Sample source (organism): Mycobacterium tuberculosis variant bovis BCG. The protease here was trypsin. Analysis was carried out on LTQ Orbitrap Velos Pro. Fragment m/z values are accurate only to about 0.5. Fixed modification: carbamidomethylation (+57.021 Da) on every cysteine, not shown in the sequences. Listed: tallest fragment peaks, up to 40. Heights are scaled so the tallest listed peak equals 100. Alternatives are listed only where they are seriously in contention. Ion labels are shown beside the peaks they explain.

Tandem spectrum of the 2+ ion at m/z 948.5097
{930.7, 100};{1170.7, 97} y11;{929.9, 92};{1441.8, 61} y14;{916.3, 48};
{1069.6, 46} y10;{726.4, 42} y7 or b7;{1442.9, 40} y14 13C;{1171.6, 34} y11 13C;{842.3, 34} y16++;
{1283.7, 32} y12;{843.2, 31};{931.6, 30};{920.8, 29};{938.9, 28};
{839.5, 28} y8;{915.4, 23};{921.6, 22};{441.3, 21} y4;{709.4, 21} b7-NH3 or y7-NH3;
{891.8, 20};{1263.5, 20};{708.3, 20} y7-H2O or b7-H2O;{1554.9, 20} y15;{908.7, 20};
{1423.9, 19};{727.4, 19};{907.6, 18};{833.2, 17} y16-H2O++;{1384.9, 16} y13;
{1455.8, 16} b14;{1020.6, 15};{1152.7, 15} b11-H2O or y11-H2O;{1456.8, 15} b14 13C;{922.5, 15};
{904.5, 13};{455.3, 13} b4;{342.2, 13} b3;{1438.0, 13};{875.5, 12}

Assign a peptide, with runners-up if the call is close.
VNQIGTLTETLDAVTLAH (confidence 0.99)

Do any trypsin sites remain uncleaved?
Missed cleavages: none.

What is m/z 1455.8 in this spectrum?
m/z 1455.8 corresponds to b14, i.e. the first 14 residues (VNQIGTLTETLDAV), charge 1+.

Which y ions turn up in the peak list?
y4, y8, y10, y11, y12, y13, y14, y15 and y16.

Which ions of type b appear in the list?
b3, b4 and b14.